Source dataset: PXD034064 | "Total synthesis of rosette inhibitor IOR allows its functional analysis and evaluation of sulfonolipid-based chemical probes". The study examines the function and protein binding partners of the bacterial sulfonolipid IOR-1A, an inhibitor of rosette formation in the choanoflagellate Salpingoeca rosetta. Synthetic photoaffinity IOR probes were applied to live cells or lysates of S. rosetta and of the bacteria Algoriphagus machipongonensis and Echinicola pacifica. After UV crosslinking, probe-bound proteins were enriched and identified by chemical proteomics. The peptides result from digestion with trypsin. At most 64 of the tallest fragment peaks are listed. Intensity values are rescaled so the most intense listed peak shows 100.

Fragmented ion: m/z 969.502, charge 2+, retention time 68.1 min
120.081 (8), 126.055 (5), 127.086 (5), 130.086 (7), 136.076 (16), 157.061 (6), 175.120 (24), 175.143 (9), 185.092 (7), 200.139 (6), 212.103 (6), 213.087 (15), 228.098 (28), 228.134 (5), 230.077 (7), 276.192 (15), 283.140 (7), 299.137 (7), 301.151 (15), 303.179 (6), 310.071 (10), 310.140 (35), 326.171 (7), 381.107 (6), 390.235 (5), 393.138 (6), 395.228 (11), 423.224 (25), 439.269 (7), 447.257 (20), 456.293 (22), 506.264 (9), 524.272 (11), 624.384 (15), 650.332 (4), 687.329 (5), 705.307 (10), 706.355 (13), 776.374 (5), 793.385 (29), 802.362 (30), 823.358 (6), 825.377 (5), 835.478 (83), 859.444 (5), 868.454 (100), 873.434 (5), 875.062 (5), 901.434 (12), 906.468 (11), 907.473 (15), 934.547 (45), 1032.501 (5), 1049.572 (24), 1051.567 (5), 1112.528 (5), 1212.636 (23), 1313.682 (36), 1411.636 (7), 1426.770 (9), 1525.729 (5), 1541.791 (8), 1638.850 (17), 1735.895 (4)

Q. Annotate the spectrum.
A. 175.120 -> y1, 456.293 -> y4, 624.384 -> y6, 835.478 -> y8, 934.547 -> y9, 1049.572 -> y10, 1212.636 -> y11, 1313.682 -> y12, 1426.770 -> y13, 1541.791 -> y14, 1638.850 -> y15, 1735.895 -> y16, 868.454 -> y16²⁺, 439.269 -> y4-NH3, 859.444 -> y16-H2O²⁺, 185.092 -> b2-H2O, 212.103 -> int. PN, 213.087 -> int. PD, 283.140 -> int. NPA, 310.140 -> int. PPD, 326.171 -> int. PDI, 423.224 -> int. PPDI, 524.272 -> int. PPDIT, 705.307 -> int. PDITYD, 136.076 -> immonium Y

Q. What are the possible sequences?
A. TTPPDITYDVPNPAPALR
P(correct): 0.99

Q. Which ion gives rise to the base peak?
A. That's y16²⁺ at m/z 868.454, in other words the last 16 residues (PPDITYDVPNPAPALR), charge 2+.